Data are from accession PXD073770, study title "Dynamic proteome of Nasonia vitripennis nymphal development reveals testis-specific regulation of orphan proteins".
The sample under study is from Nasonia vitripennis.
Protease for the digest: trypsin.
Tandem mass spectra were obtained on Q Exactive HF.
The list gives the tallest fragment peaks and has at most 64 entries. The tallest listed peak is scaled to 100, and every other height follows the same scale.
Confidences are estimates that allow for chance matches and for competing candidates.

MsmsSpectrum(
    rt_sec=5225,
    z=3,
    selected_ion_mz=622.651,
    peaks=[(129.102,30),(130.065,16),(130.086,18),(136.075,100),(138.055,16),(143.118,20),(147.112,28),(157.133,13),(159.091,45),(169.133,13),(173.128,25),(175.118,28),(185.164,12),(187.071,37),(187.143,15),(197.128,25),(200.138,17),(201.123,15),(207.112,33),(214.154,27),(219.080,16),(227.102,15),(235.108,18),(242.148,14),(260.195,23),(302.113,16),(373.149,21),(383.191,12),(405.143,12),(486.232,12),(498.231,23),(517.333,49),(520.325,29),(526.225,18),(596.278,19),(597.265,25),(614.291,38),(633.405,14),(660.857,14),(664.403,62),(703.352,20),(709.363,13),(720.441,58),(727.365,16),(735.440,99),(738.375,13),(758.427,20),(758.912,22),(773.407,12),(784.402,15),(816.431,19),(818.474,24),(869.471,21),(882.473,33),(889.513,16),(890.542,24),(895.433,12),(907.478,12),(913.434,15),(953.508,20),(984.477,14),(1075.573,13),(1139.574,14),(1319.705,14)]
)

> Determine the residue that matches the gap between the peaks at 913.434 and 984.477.
That is a gap of 71.043, so it matches alanine (A) (residue mass 71.037).

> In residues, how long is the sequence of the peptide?
Length: 17 residues.

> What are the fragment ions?
y1 +K 147.112 | y2 +L 260.195 | y3^2 +L 187.143 | y5 +GS 517.333 | y6 +F 664.403 | y7 +A 735.440 | y8 +M(ox) 882.473 | y9 +A 953.508 | y11 +GE 1139.574 | b2 +QI 242.148 | b5 +DWA 614.291 | b6 +L 727.365 | b7 +G 784.402 | b8 +E 913.434 | b9 +A 984.477 | y1-H2O 129.102 | y1-NH3 130.086 | y8-CH4SO 818.474 | y9-CH4SO 889.513 | y11-CH4SO 1075.573 | b4-NH3 526.225 | b5-H2O 596.278 | b5-NH3 597.265 | b6-H2O 709.363 | b8-H2O 895.433 | a2 214.154 | internal SL-CO 173.128 | internal GE 187.071 | internal SL 201.123 | internal AM(ox) 219.080 | internal DW 302.113 | internal DWA 373.149 | internal GEAM(ox) 405.143 | internal IDWA 486.232 | W immonium 159.091

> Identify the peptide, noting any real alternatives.
QIDWALGEAM(ox)AFGSLLK 99%

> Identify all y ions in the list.
y1, y2, y3, y5, y6, y7, y8, y9 and y11.

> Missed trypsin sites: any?
Count: 0.